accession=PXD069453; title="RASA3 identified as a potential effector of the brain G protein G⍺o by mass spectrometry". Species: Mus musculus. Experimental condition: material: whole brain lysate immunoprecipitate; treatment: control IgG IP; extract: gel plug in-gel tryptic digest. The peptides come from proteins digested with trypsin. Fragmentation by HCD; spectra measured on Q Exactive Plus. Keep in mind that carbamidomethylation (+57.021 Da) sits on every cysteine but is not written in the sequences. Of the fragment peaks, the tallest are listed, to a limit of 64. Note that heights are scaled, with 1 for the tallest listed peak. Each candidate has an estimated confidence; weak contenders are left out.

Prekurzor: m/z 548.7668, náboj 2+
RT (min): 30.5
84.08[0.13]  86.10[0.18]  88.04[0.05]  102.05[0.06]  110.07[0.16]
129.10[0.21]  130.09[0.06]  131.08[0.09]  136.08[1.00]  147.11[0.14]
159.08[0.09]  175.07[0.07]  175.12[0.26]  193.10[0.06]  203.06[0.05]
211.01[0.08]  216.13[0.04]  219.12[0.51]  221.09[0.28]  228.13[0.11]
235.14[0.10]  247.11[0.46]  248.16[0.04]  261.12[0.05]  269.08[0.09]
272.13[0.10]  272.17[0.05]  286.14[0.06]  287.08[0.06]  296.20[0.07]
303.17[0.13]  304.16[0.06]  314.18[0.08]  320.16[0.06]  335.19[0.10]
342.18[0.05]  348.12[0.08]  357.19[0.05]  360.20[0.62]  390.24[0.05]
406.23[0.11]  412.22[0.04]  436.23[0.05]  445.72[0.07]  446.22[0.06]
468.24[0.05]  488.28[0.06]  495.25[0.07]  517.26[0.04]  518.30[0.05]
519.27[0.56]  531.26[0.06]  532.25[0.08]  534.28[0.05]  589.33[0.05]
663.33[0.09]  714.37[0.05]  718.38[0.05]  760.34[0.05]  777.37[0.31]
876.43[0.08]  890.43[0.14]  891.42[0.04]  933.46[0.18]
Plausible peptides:
1) YGVNEQASTK (high, 99%)
PTMs: none
Error: -0.6 ppm
Backbone bonds with an ion: 9 of 9
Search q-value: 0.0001
Source protein: Rho GTPase-activating protein 21 (Arhgap21, Q6DFV3)
Residues the ladder does not order: none
Ion assignments:
84.08 → immonium K-NH3
102.05 → immonium E
129.10 → y1-H2O
130.09 → y1-NH3
136.08 → immonium Y
147.11 → y1
193.10 → a2
221.09 → b2
248.16 → y2
320.16 → b3
335.19 → y3
406.23 → y4
517.26 → y5-NH3
534.28 → y5
663.33 → y6
760.34 → y7-NH3
777.37 → y7
876.43 → y8
933.46 → y9